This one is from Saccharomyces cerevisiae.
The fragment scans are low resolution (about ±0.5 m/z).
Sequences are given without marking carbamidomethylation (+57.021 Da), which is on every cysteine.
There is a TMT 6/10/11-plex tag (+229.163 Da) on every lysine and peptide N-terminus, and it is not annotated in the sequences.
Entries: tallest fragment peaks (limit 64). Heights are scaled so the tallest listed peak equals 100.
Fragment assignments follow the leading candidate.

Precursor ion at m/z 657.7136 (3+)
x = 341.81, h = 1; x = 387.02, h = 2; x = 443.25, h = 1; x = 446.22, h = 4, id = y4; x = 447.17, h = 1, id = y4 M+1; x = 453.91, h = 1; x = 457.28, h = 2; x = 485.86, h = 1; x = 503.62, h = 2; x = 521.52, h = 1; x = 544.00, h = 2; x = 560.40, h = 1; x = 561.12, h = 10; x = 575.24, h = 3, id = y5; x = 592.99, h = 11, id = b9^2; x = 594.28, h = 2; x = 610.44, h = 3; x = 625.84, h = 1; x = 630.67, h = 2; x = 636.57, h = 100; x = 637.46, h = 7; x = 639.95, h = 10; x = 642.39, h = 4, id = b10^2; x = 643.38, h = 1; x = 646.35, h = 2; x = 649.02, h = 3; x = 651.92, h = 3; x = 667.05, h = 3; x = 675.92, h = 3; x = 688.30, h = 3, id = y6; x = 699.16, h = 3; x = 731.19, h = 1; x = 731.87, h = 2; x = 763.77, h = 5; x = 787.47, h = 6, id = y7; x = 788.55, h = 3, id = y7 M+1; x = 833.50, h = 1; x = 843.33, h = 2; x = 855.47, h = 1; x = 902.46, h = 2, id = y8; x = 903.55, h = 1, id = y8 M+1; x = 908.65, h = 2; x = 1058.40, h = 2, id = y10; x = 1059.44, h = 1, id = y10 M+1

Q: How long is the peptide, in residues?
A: Its length is 16 residues.

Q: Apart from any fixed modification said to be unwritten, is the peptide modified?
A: Yes, as follows: oxidation on M4.

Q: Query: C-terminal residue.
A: Arginine, i.e. R.

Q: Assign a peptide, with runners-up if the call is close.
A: RGPM[+15.9949]IIGVDVLEGTLR (99%)